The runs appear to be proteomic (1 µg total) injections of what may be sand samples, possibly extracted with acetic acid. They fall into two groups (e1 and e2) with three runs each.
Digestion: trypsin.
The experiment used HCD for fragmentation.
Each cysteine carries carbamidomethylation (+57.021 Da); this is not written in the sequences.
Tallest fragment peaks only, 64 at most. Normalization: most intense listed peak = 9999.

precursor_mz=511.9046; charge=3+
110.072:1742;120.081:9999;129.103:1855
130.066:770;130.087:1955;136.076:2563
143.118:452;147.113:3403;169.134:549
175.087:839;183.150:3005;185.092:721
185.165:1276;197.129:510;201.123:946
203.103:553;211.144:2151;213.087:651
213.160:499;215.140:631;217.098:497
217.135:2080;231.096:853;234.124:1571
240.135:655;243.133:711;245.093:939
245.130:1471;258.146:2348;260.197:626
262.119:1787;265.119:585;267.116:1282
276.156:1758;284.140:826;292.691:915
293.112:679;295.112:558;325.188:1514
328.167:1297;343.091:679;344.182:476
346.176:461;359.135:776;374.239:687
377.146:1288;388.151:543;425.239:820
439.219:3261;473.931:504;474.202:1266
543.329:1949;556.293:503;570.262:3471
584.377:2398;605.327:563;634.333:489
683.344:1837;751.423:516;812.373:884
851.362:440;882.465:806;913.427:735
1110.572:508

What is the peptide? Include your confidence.
NFDPFTELMYEK - 99%

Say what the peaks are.
m/z 147.11: y1
m/z 276.16: y2
m/z 439.22: y3
m/z 570.26: y4
m/z 683.34: y5
m/z 913.43: y7
m/z 262.12: b2
m/z 377.15: b3
m/z 474.20: b4
m/z 851.36: b7
m/z 129.10: y1-H2O
m/z 130.09: y1-NH3
m/z 258.15: y2-H2O
m/z 130.07: y2-NH3(2+)
m/z 245.09: b2-NH3
m/z 359.14: b3-H2O
m/z 234.12: a2
m/z 185.09: int(DP-CO)
m/z 203.10: int(TE-CO)
m/z 213.09: int(DP)
m/z 215.14: int(EL-CO)
m/z 217.14: int(PF-CO)
m/z 231.10: int(TE)
m/z 243.13: int(EL)
m/z 245.13: int(PF)
m/z 265.12: int(YE-CO)
m/z 267.12: int(MY-CO)
m/z 293.11: int(YE)
m/z 295.11: int(MY)
m/z 328.17: int(PFT-H2O)
m/z 344.18: int(TEL)
m/z 346.18: int(PFT)
m/z 120.08: Imm-F
m/z 136.08: Imm-Y
Likely also present: LPLVDIMAHPWIK/3 at m/z 511.63, with b2 211.14, y2 260.20, y4 543.33, y6 751.42, y7 882.47, y9 1110.57